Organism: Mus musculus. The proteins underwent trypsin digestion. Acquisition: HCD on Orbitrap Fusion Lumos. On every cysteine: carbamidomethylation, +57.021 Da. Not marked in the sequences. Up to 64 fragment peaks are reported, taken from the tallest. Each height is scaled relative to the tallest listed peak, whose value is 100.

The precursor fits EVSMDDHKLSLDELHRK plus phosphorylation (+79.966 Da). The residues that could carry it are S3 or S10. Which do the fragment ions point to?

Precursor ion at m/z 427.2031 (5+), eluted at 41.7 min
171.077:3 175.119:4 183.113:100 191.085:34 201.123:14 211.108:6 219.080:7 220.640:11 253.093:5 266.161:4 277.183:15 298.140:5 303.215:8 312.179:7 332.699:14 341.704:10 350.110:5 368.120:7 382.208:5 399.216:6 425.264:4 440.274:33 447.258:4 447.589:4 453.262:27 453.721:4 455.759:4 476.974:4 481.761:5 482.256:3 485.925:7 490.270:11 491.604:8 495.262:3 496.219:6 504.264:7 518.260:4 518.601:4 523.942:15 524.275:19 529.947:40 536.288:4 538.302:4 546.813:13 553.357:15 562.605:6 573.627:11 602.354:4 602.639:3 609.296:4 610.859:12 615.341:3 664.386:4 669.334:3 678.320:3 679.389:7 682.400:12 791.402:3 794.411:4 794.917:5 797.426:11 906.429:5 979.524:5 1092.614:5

Assigned site S10: EVSMDDHKLS[Phospho]LDELHRK. On the basis of y11+++ at 485.925 and y13+++ at 562.605, the site that fits is S10, not S3.

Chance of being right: 0.99
Marked peaks: 303.22 y2+; 440.27 y3+; 220.64 y3++; 553.36 y4+; 277.18 y4++; 682.40 y5+; 341.70 y5++; 797.43 y6+; 399.22 y6++; 455.76 y7++; 485.93 y11+++; 562.61 y13+++; 664.39 y5-H2O+; 332.70 y5-H2O++; 979.52 y8-H3PO4+; 490.27 y8-H3PO4++; 1092.61 y9-H3PO4+; 546.81 y9-H3PO4++; 610.86 y10-H3PO4++; 679.39 y11-H3PO4++; 794.41 y13-H3PO4++; 211.11 b2-H2O+; 298.14 b3-H2O+; 201.12 a2+; 368.12 int DDH; 496.22 int DDHK; 794.92 y13-H3PO4++ M+1